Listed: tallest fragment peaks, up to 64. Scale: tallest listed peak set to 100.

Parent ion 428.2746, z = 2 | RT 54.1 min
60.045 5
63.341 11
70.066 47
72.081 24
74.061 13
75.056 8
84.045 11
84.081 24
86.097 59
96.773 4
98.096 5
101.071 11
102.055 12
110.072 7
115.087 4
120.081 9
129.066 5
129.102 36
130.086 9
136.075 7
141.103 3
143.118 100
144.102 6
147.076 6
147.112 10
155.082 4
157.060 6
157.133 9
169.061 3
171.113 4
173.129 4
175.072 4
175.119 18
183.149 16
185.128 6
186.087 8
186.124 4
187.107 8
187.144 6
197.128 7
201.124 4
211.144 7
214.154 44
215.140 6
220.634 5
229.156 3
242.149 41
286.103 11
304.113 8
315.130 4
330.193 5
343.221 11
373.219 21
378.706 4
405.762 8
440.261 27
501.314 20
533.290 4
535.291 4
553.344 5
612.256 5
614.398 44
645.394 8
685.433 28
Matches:
1. [Carbamidomethyl]-IAIKPTR, likely, 75%
Assignments: 70.066 = imm P; 74.061 = imm T; 84.081 = imm K-NH3; 86.097 = imm L/I; 143.118 = a1; 157.133 = int(AI-CO); 171.113 = b1; 175.119 = y1; 185.128 = int(AI); 214.154 = a2; 242.149 = b2; 343.221 = y6²⁺; 373.219 = y3; 501.314 = y4; 614.398 = y5; 685.433 = y6

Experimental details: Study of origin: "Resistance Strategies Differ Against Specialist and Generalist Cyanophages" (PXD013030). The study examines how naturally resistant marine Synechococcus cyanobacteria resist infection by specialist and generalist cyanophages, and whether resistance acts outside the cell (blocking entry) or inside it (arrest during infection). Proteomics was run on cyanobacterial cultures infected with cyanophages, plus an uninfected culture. Recorded for this sample: organism: Synechococcus; treatment: cyanophage infection. The digesting enzyme was trypsin. MS instrument: Q Exactive | fragmentation: HCD.